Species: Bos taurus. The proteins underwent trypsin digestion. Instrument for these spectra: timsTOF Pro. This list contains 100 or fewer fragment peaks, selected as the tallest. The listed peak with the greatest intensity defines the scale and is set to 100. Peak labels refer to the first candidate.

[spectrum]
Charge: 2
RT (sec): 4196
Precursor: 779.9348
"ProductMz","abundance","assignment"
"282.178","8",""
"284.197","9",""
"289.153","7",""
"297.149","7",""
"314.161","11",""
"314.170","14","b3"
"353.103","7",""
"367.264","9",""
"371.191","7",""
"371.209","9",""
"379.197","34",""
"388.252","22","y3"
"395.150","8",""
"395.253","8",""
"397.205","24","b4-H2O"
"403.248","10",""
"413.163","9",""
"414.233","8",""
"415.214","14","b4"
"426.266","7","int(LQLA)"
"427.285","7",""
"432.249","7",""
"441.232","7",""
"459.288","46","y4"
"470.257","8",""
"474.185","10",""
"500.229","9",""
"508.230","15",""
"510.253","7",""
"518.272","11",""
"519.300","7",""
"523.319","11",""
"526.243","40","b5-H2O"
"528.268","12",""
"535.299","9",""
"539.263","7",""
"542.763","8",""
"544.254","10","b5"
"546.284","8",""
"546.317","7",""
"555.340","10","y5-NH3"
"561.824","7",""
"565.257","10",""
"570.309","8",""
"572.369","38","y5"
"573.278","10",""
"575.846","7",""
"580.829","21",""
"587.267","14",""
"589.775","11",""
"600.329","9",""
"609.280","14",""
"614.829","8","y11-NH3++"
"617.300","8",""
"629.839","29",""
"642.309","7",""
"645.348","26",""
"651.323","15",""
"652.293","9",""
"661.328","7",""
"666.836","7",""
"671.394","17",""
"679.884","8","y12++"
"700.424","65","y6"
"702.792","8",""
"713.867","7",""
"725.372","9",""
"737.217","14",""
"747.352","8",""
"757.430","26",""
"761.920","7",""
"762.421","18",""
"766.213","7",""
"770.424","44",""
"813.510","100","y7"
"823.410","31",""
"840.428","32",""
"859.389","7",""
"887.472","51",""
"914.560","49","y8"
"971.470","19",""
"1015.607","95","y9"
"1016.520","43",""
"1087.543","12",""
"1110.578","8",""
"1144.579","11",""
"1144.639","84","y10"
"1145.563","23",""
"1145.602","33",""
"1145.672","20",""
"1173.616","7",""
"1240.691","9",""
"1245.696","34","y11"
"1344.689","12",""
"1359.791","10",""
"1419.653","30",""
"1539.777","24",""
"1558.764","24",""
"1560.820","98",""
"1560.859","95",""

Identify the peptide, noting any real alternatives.
EALTETTLQLAQLK
Probability correct: 99%
Other possibilities: none found

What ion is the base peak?
That peak, m/z 813.510, is y7: the last 7 residues (LQLAQLK), charge 1+.

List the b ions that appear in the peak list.
b3, b4 and b5.

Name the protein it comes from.
Protein phosphatase 1 regulatory subunit (PPP1R12C, A0A3Q1LWP2), residues 699 to 712.

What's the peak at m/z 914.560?
The ion y8 accounts for m/z 914.560: the last 8 residues (TLQLAQLK), charge 1+.